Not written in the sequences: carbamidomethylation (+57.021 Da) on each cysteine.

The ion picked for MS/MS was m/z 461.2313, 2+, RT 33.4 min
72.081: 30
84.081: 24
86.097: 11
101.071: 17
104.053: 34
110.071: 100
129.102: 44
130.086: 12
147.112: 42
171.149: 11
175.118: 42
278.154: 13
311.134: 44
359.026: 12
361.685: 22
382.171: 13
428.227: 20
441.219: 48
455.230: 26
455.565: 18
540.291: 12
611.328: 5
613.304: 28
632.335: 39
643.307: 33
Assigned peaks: 175.118 y1, 441.219 y3, 540.291 y4, 611.328 y5, 311.134 b3, 382.171 b4, 361.685 y6-NH3 2+, 72.081 V immonium, 101.071 Q immonium, 110.071 H immonium
Match: (-17.03)-QAQAVHER, probability 98%
Formula: C38H60N14O13; Calculated monoisotopic mass: 920.4464 Da; Error: +1.8 ppm; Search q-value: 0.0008; Protein: NAD(P) transhydrogenase subunit alpha part 1 (pntAA, A0A140FVX4); Location: 242-249; Organism: Pseudomonas putida; Stretches of unproven order: Q1-Q3, H6-E7

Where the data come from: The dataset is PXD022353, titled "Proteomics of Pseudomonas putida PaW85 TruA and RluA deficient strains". Taxon: Pseudomonas putida KT2440. Sample details: strain: PaW85 (KT2440 isogenic); material: whole cells; genotype: truA deletion; medium: M9 glucose + casamino acids; time: mid-log phase. Digestion: trypsin. Spectrometer: LTQ Orbitrap XL.